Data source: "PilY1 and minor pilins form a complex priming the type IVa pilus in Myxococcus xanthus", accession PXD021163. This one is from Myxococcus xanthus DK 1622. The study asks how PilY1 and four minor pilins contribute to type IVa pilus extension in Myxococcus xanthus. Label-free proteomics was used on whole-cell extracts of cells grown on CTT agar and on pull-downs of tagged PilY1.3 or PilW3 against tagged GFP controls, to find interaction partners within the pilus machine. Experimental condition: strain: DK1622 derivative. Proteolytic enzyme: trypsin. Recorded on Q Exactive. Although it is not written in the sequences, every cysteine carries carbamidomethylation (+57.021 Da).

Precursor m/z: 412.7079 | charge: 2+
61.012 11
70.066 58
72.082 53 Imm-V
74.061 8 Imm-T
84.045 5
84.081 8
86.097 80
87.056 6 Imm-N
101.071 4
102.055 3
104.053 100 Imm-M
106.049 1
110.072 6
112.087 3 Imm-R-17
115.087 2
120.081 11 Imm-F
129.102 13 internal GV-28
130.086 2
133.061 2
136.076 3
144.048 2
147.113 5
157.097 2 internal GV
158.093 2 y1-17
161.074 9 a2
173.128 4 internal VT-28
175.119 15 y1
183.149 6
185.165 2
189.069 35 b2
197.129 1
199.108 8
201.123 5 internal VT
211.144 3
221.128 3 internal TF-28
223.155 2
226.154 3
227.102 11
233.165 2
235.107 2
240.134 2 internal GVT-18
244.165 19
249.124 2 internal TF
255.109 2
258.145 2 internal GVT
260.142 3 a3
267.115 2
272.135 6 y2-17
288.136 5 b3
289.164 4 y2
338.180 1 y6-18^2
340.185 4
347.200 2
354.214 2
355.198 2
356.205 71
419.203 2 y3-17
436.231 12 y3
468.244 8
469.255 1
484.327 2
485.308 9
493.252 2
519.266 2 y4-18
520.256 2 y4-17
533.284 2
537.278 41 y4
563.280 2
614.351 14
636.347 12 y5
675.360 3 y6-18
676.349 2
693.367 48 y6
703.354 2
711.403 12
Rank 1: MGVTFNR
Estimated confidence: 99%
Theoretical neutral mass: 823.4011 Da
Share of listed intensity explained: 52%
Cleavages seen: 6 of 6
Source protein: succinate dehydrogenase (sdhA, Q1D6J1)
Organism: Myxococcus xanthus
Residues the ladder does not order: none
Probably co-isolated: LPELQPK [z=2] - 147.113 (y1), 211.144 (b2), 244.165 (y2), 340.185 (b3), 485.308 (y4), 614.351 (y5), 711.403 (y6)